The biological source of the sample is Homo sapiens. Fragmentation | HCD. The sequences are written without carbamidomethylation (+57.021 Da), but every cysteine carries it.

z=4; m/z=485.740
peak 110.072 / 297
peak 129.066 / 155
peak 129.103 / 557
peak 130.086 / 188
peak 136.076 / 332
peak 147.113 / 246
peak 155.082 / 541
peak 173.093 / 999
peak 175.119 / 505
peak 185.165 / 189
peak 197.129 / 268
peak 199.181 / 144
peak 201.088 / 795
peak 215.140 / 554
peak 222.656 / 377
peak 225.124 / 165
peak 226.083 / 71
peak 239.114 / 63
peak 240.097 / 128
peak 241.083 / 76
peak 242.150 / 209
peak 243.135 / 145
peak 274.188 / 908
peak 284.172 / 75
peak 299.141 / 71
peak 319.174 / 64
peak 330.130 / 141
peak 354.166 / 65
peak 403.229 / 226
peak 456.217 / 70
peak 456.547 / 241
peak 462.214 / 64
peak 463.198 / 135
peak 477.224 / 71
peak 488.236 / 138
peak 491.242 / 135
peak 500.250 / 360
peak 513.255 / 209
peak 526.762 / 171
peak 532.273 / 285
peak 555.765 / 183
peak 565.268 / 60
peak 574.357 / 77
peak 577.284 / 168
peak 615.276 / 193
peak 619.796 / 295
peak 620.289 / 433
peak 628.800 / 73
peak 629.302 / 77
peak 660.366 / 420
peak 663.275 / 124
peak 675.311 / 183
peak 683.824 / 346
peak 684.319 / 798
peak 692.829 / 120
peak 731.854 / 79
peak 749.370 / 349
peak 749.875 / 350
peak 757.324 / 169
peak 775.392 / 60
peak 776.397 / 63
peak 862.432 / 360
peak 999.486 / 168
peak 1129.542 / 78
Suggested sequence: AEEIIQQEHSDKEEVR
Estimated confidence: near certain, 99%
Modified residues: none; Share of listed intensity explained: 63%; Bond coverage: 13 of 15; Taxon: Homo sapiens; Residues the ladder does not order: A1-E2, Q7-E8
Peak assignments:
110.072 H immonium
173.093 a2
175.119 y1
201.088 b2
215.140 int. EI-CO
225.124 int. EI-H2O
242.150 int. IQ
243.135 int. EI
274.188 y2
330.130 b3
403.229 y3
462.214 y11³⁺
491.242 y8-H2O²⁺
500.250 y8²⁺
532.273 y4
555.765 y9-H2O²⁺
619.796 y10-H2O²⁺
620.289 y10-NH3²⁺
628.800 y10²⁺
629.302 y10²⁺ 13C
660.366 y5
683.824 y11-H2O²⁺
684.319 y11-NH3²⁺
692.829 y11²⁺
749.370 y12²⁺
749.875 y12²⁺ 13C
775.392 y6
862.432 y7
999.486 y8